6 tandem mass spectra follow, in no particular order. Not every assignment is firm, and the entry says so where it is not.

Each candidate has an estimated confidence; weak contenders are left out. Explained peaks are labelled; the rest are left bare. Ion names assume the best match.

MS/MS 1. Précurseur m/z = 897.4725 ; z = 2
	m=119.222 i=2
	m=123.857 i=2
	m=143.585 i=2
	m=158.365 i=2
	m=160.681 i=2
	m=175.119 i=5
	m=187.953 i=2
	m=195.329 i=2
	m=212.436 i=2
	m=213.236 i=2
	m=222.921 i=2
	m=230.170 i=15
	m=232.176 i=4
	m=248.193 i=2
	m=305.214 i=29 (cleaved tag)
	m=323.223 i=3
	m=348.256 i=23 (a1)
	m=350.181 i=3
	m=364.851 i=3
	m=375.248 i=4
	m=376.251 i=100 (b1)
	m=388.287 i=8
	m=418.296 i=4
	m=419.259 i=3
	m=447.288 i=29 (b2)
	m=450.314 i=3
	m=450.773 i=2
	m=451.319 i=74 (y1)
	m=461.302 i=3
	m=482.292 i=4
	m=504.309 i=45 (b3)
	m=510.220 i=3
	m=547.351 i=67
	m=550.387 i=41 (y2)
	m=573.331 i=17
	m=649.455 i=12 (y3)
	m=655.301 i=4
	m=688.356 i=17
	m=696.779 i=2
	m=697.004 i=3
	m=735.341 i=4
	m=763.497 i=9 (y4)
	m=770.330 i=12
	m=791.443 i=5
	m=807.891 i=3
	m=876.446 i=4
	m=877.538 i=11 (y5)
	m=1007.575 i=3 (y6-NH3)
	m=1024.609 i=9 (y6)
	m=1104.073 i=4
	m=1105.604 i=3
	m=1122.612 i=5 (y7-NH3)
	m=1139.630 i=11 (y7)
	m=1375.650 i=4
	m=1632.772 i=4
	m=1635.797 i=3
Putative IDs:
1. [+304.2071]-AAGC[+45.9877]DFNNVVK[+304.2071] picked at isotope +2	probable, 90%

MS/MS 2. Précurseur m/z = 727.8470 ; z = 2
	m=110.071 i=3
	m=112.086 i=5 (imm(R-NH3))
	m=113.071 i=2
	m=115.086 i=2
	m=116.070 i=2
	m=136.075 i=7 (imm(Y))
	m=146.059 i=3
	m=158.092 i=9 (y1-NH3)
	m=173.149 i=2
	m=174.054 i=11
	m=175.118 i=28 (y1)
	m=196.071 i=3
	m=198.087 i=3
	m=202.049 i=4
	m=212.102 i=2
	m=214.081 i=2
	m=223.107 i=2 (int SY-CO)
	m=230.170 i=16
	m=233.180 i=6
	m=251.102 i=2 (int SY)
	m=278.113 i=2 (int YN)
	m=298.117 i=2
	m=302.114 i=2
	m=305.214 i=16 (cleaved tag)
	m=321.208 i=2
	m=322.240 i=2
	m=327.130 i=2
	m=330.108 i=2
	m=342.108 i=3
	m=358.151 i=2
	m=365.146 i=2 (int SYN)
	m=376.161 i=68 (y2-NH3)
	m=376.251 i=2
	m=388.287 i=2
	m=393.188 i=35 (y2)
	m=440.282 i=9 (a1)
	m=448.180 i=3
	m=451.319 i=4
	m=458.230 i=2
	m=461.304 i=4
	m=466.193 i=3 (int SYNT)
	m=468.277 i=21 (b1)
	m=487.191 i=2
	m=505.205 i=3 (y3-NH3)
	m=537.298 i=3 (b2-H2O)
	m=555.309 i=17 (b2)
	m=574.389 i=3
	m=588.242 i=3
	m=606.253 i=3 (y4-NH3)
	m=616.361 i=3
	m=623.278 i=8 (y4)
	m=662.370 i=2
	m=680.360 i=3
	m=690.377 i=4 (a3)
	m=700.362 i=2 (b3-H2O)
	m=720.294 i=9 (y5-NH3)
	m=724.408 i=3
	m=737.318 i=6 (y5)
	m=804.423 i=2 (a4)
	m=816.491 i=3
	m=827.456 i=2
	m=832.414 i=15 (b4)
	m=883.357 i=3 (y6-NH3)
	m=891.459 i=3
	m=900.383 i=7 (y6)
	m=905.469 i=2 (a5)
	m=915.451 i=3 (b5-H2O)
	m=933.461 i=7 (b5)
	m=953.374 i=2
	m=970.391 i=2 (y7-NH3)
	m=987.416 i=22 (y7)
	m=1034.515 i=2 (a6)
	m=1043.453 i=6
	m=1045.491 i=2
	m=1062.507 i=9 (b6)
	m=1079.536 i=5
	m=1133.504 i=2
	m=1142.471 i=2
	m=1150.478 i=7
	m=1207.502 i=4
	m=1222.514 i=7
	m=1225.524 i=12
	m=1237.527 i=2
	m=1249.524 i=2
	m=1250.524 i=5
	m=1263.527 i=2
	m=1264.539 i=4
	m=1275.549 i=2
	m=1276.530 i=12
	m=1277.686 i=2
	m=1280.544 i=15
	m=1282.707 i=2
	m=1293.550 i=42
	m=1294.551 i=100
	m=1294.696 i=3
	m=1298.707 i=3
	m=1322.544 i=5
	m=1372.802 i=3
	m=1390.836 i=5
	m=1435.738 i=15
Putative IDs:
1. [+304.2071]-YSYNTEW[+31.9898]R	probable, 90%
Explained intensity: 46%

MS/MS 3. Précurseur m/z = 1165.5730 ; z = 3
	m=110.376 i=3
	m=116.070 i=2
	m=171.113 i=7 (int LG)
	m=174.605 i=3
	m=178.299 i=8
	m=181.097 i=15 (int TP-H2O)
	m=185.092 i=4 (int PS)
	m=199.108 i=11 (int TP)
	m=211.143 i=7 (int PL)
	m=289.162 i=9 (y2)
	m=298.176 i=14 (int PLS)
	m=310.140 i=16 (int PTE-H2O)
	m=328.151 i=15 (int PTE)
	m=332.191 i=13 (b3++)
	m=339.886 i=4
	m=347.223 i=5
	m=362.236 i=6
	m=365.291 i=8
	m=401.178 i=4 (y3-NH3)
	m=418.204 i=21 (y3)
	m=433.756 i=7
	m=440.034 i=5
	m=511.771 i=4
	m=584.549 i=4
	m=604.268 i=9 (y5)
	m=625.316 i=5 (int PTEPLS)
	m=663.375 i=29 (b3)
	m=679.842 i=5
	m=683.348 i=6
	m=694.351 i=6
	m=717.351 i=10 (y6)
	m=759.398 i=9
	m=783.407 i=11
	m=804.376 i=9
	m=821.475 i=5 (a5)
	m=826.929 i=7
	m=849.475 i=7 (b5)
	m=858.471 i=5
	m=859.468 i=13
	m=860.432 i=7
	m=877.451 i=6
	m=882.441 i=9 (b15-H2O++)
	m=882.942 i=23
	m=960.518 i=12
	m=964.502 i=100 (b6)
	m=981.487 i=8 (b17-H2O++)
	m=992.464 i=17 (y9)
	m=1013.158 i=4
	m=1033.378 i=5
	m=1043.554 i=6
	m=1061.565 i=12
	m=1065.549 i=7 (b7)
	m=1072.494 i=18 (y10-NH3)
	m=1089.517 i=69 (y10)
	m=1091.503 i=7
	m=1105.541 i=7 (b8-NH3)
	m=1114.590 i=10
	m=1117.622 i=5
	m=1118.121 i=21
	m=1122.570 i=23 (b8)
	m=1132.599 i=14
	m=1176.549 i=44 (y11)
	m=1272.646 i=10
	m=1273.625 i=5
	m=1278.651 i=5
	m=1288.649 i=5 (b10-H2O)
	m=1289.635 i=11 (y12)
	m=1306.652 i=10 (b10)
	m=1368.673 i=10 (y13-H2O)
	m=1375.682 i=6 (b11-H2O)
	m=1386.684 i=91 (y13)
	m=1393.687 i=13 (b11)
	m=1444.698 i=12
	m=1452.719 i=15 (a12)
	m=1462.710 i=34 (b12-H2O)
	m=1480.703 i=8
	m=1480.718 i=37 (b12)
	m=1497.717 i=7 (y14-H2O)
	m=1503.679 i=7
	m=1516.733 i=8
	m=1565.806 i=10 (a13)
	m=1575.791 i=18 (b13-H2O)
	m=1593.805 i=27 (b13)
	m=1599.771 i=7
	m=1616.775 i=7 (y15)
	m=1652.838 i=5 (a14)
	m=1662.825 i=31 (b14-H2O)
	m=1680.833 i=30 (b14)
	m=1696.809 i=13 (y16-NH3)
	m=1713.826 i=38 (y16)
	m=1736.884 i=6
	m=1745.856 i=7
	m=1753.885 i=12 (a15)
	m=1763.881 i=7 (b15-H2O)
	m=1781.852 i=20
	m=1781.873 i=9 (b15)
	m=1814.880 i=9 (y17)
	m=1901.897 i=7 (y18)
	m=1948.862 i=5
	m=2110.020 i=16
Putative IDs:
1. [+304.2071]-RSN[+0.9840]SVDTGPSSSLSTPTEPLSPTSSLGEERN	probable, 95%
Explained intensity: 72%

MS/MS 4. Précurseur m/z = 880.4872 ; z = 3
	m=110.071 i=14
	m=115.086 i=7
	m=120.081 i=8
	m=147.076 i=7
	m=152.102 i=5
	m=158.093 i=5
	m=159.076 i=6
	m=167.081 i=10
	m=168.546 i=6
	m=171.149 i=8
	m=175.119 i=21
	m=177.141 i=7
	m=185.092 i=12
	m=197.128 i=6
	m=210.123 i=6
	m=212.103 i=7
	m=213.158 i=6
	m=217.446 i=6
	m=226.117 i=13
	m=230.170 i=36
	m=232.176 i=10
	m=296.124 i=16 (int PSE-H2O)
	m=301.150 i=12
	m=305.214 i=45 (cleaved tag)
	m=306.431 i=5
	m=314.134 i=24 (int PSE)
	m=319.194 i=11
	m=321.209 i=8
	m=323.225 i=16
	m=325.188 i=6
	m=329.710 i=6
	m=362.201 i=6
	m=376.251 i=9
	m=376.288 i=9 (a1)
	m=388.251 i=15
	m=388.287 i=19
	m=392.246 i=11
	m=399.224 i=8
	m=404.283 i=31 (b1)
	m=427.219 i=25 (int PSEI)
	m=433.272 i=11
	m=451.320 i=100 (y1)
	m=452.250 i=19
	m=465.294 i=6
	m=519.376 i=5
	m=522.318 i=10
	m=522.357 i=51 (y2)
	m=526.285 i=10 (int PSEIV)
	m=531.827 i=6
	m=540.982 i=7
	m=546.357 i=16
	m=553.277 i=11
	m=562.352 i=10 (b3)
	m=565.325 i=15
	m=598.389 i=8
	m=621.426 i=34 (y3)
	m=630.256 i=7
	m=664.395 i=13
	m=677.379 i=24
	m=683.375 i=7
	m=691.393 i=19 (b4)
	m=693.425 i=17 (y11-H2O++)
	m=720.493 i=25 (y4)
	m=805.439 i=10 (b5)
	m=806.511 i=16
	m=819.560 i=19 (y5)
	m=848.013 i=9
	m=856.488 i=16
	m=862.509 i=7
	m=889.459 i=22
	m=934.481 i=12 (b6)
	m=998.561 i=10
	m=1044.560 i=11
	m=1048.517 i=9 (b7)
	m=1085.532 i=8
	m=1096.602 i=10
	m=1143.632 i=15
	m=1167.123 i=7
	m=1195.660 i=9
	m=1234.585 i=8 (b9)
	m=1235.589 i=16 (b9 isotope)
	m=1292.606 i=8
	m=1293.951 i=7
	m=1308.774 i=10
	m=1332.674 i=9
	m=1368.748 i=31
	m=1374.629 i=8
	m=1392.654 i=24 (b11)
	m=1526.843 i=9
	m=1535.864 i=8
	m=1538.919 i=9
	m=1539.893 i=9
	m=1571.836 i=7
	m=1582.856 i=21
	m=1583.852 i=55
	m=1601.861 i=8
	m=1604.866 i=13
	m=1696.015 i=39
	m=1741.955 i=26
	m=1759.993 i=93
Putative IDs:
1. [+304.2071]-VSAENENGEGTPSEIVVVAK[+304.2071] picked at isotope +2	probable, 90%
Explained intensity: 34%

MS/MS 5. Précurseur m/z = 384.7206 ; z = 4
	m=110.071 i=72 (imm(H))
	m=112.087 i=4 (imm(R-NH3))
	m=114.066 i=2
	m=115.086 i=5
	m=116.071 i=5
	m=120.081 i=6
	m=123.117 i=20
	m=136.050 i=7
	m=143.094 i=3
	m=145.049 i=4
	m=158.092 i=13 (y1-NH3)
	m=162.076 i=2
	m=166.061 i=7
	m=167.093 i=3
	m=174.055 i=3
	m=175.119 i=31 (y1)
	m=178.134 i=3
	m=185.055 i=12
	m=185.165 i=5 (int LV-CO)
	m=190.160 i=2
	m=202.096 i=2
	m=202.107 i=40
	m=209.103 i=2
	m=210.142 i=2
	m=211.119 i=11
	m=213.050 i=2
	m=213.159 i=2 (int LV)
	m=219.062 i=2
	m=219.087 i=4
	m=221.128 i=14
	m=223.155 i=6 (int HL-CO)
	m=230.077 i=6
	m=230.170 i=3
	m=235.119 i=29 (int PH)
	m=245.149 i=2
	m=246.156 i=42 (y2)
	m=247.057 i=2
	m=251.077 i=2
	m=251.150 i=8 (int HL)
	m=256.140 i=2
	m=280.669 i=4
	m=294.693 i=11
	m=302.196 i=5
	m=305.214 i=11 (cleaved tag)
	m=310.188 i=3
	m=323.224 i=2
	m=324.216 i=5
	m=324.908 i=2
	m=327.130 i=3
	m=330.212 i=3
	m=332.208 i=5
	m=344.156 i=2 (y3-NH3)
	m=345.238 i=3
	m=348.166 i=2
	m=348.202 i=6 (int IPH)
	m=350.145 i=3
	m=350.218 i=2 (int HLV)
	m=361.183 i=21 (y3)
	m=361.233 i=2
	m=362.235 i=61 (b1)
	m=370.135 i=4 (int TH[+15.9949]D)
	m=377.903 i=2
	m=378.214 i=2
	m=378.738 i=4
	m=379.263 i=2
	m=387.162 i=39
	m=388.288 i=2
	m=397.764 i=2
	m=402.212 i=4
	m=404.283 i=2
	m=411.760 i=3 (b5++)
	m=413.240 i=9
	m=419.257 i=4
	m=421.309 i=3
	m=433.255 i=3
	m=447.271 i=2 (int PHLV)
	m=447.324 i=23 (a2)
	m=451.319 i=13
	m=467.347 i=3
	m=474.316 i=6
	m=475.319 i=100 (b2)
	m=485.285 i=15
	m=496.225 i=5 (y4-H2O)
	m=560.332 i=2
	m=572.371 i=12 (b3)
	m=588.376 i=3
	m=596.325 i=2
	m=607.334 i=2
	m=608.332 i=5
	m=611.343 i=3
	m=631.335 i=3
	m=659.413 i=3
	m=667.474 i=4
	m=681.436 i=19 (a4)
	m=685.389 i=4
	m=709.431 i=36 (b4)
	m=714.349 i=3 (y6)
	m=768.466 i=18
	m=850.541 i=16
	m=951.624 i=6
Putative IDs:
1. [+304.2071]-GIPHLVTH[+15.9949]DAR	likely, 75%

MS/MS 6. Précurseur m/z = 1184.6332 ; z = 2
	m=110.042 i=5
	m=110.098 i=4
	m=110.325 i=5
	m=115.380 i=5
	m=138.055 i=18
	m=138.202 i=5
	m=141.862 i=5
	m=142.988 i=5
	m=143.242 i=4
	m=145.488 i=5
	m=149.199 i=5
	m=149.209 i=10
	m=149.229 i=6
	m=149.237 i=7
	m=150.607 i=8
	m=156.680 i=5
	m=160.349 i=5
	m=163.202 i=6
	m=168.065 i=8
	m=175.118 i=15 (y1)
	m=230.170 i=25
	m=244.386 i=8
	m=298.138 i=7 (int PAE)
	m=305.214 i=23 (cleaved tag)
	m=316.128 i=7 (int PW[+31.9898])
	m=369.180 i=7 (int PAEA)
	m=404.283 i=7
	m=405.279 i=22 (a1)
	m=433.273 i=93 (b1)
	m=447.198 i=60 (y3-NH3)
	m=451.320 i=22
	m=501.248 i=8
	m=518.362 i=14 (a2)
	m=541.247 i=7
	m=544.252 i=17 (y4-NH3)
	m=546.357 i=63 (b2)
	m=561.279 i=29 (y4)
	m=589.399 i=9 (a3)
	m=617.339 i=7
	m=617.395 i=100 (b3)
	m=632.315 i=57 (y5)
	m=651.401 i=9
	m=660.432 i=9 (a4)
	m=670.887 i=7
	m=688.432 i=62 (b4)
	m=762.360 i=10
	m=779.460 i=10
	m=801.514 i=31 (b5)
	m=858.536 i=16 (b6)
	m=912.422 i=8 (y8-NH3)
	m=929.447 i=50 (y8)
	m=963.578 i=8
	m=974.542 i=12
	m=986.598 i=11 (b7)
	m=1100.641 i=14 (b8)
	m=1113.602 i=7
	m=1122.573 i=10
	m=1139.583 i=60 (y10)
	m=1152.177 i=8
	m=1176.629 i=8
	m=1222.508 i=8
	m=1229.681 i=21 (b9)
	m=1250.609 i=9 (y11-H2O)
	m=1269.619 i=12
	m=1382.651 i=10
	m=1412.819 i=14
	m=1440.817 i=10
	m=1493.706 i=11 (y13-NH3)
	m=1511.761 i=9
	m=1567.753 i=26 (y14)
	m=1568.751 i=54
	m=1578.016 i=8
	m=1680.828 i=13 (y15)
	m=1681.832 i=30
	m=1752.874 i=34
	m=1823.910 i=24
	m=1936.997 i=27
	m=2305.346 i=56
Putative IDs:
1. [+304.2071]-QLAALGQNEPLPAEAPW[+31.9898]AR	probable, 85%
Explained intensity: 60%

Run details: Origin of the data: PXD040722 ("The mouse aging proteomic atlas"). Organism: Mus musculus. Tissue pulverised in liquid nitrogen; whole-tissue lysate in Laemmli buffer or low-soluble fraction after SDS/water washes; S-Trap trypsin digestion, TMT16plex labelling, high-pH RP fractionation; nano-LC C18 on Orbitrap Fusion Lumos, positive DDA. For digestion, trypsin was used. Run on Orbitrap Fusion Lumos.